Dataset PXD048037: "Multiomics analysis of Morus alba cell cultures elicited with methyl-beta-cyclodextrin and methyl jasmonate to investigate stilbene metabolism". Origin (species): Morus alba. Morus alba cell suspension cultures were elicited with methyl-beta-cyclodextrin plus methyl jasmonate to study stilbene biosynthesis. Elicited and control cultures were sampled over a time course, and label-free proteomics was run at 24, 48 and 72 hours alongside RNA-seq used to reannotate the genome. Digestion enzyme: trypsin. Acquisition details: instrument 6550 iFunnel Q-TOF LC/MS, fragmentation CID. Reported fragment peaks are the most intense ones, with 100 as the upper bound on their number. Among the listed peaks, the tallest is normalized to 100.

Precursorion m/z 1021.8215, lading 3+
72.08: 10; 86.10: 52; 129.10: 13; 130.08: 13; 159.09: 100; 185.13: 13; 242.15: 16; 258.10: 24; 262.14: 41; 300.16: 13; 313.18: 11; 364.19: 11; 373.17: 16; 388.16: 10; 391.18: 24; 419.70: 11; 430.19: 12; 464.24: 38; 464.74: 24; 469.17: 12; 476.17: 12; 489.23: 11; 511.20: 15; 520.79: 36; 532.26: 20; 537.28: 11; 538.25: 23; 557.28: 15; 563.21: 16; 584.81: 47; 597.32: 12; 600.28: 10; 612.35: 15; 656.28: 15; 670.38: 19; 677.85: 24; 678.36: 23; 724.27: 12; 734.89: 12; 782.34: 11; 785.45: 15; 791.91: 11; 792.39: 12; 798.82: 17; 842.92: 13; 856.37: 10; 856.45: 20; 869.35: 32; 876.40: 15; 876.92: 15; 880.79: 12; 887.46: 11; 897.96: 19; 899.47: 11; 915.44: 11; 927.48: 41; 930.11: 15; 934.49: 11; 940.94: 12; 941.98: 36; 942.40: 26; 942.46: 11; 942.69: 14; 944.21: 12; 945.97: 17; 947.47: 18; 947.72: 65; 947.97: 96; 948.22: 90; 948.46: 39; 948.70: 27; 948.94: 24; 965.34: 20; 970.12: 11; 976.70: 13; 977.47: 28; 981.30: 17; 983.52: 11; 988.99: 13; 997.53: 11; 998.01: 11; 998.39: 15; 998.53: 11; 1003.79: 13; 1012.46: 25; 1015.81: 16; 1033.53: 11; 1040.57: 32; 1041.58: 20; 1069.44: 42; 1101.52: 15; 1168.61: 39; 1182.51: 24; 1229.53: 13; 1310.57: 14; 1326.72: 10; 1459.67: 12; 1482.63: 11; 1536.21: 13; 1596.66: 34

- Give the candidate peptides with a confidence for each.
  KIEDAIDAAIQWLDGNQLAESDEFEDK
Match confidence: confident

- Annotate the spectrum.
  y2 262.14, y3 391.18, y4 538.25, y7 869.35, y8 998.39, y9 1069.44, y10 1182.51, y11 1310.57, y14 1596.66, y14^2+ 798.82, y17^2+ 1012.46, b5 557.28, b6 670.38, b8 856.45, b9 927.48, b9^2+ 464.24, b10 1040.57, b10^2+ 520.79, b11 1168.61, b11^2+ 584.81, b12^2+ 677.85, b14^2+ 791.91, b18^2+ 998.01, b19^2+ 1033.53, y1-H2O 129.10, y1-NH3 130.08, y3-H2O 373.17, y26-NH3^2+ 1459.67, b18-H2O^2+ 988.99, parent-H2O^3+ 1015.81, int AI 185.13, int DAI 300.16, immonium L/I 86.10, immonium W 159.09

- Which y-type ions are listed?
  y2, y3, y4, y7, y8, y9, y10, y11, y14 and y17.

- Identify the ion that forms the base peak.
  m/z 159.09 represents immonium W, namely the immonium ion of tryptophan.